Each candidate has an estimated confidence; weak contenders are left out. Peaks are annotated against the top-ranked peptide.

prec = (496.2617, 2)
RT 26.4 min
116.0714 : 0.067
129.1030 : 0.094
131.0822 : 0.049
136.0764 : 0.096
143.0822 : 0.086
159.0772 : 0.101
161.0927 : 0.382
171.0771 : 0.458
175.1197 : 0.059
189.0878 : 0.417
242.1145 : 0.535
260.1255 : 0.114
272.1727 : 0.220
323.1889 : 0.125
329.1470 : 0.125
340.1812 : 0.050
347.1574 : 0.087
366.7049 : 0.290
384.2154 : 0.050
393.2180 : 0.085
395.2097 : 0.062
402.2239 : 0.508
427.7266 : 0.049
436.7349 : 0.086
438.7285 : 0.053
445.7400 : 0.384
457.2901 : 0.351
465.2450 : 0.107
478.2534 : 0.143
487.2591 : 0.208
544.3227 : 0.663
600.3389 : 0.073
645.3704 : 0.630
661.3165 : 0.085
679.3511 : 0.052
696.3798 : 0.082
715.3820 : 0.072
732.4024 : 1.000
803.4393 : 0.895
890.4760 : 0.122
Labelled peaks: 732.4024 is y7, 803.4393 is y8, 544.3227 is y5, 645.3704 is y6, 242.1145 is b3-H2O, 402.2239 is y8²⁺, 171.0771 is b2-H2O, 189.0878 is b2, 445.7400 is y9²⁺, 161.0927 is a2, 457.2901 is y4, 366.7049 is y7²⁺, 272.1727 is y2, 487.2591 is parent-H2O²⁺, 323.1889 is y6²⁺, 329.1470 is b4-H2O, 890.4760 is y9, 260.1255 is b3, 159.0772 is int(SA), 347.1574 is b4, 436.7349 is y9-H2O²⁺, 393.2180 is y8-H2O²⁺, 715.3820 is y7-NH3, 175.1197 is y1, 131.0822 is int(SA-CO)
Plausible peptides:
1) TSASTSGKPR	99%
Mods: none | Formula: C39H70N14O16 | Monoisotopic mass: 990.5094 Da | Error: -0.6 ppm | Cleavages seen: 8 of 9 | Protein match: Parathyroid hormone/parathyroid hormone-related peptide receptor (PTH1R, Q03431) | Position in protein: 70-79 | Order taken from the database: G7-K8

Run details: Sample species: Homo sapiens. Acquired with HCD fragmentation.